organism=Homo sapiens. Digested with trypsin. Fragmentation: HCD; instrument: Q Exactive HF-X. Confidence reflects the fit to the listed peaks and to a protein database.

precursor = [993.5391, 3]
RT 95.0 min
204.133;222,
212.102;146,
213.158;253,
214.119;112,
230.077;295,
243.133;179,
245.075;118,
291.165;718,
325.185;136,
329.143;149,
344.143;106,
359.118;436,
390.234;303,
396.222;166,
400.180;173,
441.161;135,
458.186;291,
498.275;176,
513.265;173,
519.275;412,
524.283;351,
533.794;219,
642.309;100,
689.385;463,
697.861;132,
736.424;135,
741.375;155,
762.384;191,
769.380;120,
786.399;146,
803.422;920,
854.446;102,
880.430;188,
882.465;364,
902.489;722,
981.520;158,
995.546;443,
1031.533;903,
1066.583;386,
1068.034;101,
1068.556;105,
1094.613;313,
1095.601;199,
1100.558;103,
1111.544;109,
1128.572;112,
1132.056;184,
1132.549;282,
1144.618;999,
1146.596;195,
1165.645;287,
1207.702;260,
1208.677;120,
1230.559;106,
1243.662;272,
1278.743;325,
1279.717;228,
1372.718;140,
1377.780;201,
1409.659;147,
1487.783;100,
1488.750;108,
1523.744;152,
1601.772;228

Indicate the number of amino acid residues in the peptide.
30 residues long.

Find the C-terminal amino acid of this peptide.
Lysine, K.

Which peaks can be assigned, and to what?
204.133 (y2 +GK), 291.165 (y3 +S), 390.234 (y4 +V), 519.275 (y5 +E), 689.385 (y7 +GI), 803.422 (y8 +N), 902.489 (y9 +V), 1031.533 (y10 +E), 1144.618 (y11 +L), 1372.718 (y13 +EV), 1601.772 (y15 +ND), 213.158 (b2 +LV), 736.424 (b8), 981.520 (b11 +STG), 1094.613 (b12 +L), 1207.702 (b13 +L), 1278.743 (b14 +A), 786.399 (y8-NH3), 212.102 (int PGG), 214.119 (int VN), 230.077 (int ND), 243.133 (int LE), 245.075 (int DE), 325.185 (int PGGL), 329.143 (int VND), 344.143 (int DEV), 359.118 (int NDE), 396.222 (int PGGLA), 400.180 (int AVND), 458.186 (int VNDE), 524.283 (int PGGLAQ)

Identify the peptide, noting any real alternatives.
LVPGGLAQSTGLLAVNDEVLEVNGIEVSGK (high)

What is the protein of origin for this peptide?
Partitioning defective 6 homolog beta (PARD6B, Q9BYG5), residues 197 to 226.